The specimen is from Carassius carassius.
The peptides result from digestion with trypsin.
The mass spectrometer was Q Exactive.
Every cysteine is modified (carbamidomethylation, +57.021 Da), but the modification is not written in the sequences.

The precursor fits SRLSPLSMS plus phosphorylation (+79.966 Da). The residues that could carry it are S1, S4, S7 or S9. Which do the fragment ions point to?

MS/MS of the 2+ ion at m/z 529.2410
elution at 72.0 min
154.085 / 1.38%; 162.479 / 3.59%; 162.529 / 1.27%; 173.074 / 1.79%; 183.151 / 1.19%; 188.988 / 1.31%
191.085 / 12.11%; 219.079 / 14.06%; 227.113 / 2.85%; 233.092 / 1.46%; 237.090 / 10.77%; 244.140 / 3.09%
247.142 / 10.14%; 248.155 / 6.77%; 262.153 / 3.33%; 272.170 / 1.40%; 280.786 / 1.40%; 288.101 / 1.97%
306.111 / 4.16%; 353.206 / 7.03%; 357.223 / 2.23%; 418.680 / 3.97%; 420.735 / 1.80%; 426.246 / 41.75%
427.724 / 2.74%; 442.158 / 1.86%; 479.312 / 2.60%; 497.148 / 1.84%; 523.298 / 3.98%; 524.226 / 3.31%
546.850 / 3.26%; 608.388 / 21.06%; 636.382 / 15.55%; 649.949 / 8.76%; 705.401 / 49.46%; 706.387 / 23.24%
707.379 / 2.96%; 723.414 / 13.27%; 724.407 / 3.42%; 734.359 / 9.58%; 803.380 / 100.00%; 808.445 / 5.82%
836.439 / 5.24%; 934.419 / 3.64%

So it is S4: SRLS[Phospho]PLSMS. Evidence: b2 at 244.140 and b3 at 357.223. Fits S4. Does not fit S1. b4 at 524.226 and b6 at 734.359 will fit S4 but will not fit S7. S4 accounts for y2 at 237.090, b4 at 524.226 and b6 at 734.359, which S9 cannot do.

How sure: 99%
Labelled peaks:
ion	m/z
y2-H2O	219.079
b2-NH3	227.113
y2	237.090
b2	244.140
b5-H3PO4++	262.153
y3-H2O	306.111
b3	357.223
b4-H3PO4	426.246
b5-H3PO4	523.298
b4	524.226
b6-H3PO4	636.382
b7-H3PO4	723.414
b6	734.359
b7-H2O	803.380
b8-H2O	934.419